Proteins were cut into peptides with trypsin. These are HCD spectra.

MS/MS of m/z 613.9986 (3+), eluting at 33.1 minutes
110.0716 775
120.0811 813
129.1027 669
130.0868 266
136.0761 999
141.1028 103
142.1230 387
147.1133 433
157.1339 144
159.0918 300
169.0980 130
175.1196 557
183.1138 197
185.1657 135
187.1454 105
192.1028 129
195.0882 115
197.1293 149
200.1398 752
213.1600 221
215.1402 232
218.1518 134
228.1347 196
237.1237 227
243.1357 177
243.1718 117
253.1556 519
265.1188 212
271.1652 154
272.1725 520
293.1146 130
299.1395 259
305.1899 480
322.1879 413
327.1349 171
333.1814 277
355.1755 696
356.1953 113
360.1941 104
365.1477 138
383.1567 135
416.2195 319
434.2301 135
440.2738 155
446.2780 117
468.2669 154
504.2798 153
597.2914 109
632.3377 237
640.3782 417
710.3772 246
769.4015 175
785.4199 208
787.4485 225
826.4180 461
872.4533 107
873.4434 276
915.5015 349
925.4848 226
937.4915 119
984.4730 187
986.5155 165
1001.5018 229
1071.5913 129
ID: RIEAIGFQVGHQLSER
Probability: 0.99
PTMs: none
Calculated mass: 1838.9751 Da
Mass error: -0.6 ppm
Cleavages seen: 8 of 15
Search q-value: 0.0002
Neutral mass: 1838.974 Da
Identified fragments: 110.0716: imm. H; 120.0811: imm. F; 175.1196: y1; 504.2798: y4; 632.3377: y5; 640.3782: b6; 769.4015: y6; 787.4485: b7; 826.4180: y7; 915.5015: b8; 925.4848: y8; 1071.5913: b10